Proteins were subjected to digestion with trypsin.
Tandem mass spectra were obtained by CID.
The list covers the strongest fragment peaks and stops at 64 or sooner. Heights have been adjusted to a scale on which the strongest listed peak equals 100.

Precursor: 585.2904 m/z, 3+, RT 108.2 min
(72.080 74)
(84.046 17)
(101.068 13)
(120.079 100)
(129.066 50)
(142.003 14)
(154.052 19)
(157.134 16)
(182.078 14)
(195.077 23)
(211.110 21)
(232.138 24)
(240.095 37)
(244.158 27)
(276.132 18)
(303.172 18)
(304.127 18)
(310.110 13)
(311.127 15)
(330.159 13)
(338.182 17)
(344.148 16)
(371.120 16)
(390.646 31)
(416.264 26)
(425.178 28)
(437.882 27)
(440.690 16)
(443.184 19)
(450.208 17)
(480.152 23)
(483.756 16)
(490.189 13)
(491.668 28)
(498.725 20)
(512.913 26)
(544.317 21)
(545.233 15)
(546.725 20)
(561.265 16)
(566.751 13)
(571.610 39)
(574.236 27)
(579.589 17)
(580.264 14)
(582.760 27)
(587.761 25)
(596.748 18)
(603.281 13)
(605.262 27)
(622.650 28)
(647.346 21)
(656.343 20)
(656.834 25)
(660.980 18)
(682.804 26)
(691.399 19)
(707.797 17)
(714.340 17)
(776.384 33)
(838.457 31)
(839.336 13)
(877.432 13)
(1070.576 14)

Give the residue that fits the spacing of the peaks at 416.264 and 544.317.
A gap of 128.053 fits glutamine (Q), residue mass 128.059.

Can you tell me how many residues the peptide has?
Residue count: 14.

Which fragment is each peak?
y2 at 303.172; y3 at 416.264; y4 at 544.317; y5 at 691.399; y6 at 838.457; y7++ at 483.756; y10++ at 656.343; b4 at 443.184; y10-H2O++ at 647.346; b2-H2O at 240.095; b3-H2O at 311.127; b4-H2O at 425.178; p++ at 877.432; F immonium at 120.079

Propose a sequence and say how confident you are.
EQANPFTQFFQLQR
Certainty: 99%

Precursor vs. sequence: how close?
Computed m/z 585.2934, giving -5.1 ppm error.

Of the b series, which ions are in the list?
b4.

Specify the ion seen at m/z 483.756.
Identity of m/z 483.756: y7++ - the last 7 residues (QFFQLQR), charge 2+.